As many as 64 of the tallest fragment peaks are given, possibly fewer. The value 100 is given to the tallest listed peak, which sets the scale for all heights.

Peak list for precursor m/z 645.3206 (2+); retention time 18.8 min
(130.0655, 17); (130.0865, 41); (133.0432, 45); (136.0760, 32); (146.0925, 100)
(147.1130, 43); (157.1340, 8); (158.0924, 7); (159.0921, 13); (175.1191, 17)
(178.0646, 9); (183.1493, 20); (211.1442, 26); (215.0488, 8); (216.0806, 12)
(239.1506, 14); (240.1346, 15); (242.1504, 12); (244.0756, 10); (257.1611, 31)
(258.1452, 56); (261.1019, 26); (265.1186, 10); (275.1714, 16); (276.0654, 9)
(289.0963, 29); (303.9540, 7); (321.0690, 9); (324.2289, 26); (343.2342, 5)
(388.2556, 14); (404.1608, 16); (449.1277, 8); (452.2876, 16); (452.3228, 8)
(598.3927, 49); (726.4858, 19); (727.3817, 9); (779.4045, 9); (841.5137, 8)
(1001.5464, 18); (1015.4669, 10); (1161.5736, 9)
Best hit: [Carbamidomethyl]-AC[Carbamidomethyl]C[Carbamidomethyl]DKPLLQK
Probability correct: 90%
PTMs: carbamidomethylation on the N-terminus, carbamidomethylation on C2 and carbamidomethylation on C3; Explained intensity: 56%; Bond coverage: 8 of 9; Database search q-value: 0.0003; Source protein: Albumin (ALB, P35747); Position in protein: 300-309; Taxon: Equus caballus; Neutral mass: 1288.627 Da
Ion assignments: y1-17 (130.0865), Imm-C(cam) (133.0432), y1 (147.1130), y2-18 (257.1611), y2-17 (258.1452), a2 (261.1019), y2 (275.1714), b2 (289.0963), int(PLL) (324.2289), y3 (388.2556), int(C[Carbamidomethyl]DK) (404.1608), b3 (449.1277), int(PLLQ) (452.2876), int(KPLL) (452.3228), y5 (598.3927), y6 (726.4858), y7 (841.5137), y8 (1001.5464), b8 (1015.4669), y9 (1161.5736)

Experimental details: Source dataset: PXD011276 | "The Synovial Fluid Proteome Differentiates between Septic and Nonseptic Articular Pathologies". The sample is from Equus caballus. Synovial fluid treated with hyaluronidase, low-abundance proteins enriched with ProteoMiner beads, on-bead trypsin digestion with RapiGest; nano-LC C18 2 h gradient, Q Exactive HF positive DDA top12 HCD; Progenesis QI label-free quantification. Conditions of this sample: material: synovial fluid; health: healthy; collection: post mortem, abattoir; extract: ProteoMiner low-abundance protein enrichment, on-bead tryptic digest. Protease used: trypsin.